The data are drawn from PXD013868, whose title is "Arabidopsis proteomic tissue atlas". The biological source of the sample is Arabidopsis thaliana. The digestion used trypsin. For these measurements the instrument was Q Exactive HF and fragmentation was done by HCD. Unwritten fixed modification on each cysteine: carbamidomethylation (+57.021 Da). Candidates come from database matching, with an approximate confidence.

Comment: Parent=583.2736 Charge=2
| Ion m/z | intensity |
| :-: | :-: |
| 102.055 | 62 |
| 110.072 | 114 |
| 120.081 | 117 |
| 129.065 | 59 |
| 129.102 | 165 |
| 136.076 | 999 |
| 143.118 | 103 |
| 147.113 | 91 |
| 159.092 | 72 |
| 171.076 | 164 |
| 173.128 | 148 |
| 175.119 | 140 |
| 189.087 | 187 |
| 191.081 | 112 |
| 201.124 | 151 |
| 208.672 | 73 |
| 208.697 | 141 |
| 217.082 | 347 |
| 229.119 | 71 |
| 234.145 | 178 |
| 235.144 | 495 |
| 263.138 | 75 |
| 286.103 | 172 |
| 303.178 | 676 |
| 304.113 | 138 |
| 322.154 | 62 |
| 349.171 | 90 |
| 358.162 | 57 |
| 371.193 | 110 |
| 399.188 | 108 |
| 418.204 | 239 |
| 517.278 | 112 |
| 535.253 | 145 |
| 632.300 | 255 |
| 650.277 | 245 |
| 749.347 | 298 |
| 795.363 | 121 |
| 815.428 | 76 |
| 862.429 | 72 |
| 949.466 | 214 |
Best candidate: TDSLVDWDSK [99%]
Theoretical neutral mass: 1164.5299 Da; Precursor mass error: +2.4 ppm; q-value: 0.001; Neutral mass: 1164.533 Da; Cleavage: one end was not made by the enzyme; Order not fixed by the main ion series: T1-D2
Labelled peaks: 217.082 [b2]; 749.347 [y6]; 650.277 [y5]; 949.466 [y8]; 189.087 [a2]; 234.145 [y2]; 286.103 [b3-18]; 129.102 [y1-18]; 535.253 [y4]; 304.113 [b3]; 399.188 [b4-18]; 147.113 [y1]; 349.171 [y3]; 159.092 [W immonium]; 862.429 [y7]